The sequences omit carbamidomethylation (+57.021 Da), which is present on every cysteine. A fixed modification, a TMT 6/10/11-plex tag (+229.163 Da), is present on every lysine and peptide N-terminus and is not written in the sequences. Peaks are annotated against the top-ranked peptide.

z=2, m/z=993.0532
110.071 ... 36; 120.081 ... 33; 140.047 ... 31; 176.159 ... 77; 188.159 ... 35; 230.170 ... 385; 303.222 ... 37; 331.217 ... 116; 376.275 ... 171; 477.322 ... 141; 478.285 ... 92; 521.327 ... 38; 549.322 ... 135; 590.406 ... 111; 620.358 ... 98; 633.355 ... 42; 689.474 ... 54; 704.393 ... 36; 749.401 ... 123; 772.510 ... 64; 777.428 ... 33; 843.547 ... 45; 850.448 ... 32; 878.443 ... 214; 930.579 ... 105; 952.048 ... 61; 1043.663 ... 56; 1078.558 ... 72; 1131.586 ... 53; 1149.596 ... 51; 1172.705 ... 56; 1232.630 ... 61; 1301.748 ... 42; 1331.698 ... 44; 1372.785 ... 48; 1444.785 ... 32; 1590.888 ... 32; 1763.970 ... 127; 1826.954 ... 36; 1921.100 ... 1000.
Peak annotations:
immonium F 120.08
intact tag 230.17
a(1) 303.22
b(1) 331.22
y(1) 376.28
y(2) 477.32
b(2) 478.29
a(3) 521.33
b(3) 549.32
y(3) 590.41
b(4) 620.36
y(4) 689.47
b(5) 749.40
y(5)-CH4SO 772.51
y(6)-CH4SO 843.55
a(6) 850.45
b(6) 878.44
y(7)-CH4SO 930.58
y(8)-CH4SO 1043.66
b(8) 1078.56
b(9)-H2O 1131.59
b(9) 1149.60
y(9)-CH4SO 1172.71
b(10)-CH4SO 1232.63
y(10)-CH4SO 1301.75
b(11)-CH4SO 1331.70
y(11)-CH4SO 1372.79
b(12)-CH4SO 1444.79
y(13)-CH4SO 1590.89
First choice: TFAAEEISAM[Oxidation]VLTK
Probability: 0.99
Modifications: oxidation on M10; Theoretical neutral mass: 1984.0957 Da; Bonds covered: 12 of 13; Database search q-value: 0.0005; Protein's organism: Nematostella vectensis; Precursor neutral mass: 1984.092 Da; Order not shown by the fragments: I7-S8

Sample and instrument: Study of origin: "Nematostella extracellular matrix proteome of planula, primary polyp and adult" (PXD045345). Sample origin: Nematostella vectensis. Experimental condition: material: decellularized mesoglea (extracellular matrix). The digestion used trypsin. Instrument of acquisition: Q Exactive.